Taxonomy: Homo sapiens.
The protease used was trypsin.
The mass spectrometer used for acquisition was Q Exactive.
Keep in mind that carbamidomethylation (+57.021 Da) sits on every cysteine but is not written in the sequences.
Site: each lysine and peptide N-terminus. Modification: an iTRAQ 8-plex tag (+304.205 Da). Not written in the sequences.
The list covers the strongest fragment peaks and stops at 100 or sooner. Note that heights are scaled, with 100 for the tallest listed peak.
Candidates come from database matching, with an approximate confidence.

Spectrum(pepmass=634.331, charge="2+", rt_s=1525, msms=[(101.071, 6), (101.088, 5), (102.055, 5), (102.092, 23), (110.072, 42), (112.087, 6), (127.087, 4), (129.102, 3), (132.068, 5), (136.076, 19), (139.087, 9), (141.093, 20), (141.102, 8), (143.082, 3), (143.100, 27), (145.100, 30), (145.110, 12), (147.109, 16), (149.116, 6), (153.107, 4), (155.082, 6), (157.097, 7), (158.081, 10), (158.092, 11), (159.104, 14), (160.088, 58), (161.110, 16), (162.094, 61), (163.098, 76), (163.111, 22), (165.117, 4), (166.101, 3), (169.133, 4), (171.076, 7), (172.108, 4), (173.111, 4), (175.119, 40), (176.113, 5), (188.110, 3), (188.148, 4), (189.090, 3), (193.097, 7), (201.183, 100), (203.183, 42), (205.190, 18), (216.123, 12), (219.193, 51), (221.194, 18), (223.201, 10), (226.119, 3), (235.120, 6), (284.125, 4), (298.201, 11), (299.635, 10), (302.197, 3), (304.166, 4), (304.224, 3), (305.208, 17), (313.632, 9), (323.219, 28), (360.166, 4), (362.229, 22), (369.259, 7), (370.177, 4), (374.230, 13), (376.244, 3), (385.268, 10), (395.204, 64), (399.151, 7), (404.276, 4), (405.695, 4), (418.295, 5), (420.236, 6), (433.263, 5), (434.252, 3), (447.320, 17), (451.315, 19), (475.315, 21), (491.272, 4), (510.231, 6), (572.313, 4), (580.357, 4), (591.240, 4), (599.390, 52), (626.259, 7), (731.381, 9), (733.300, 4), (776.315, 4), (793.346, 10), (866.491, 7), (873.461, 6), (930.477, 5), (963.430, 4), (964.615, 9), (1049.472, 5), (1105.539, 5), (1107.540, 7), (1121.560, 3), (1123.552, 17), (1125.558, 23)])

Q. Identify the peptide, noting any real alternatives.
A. GIPGEDGYR - secure, 99%

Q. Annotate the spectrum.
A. 175.119 [y1]; 395.204 [y3]; 510.231 [y4]; 793.346 [y7]; 362.229 [b1]; 475.315 [b2]; 873.461 [b6]; 930.477 [b7]; 158.092 [y1-NH3]; 776.315 [y7-NH3]; 447.320 [a2]; 102.055 [imm E]; 112.087 [imm R-NH3]; 136.076 [imm Y]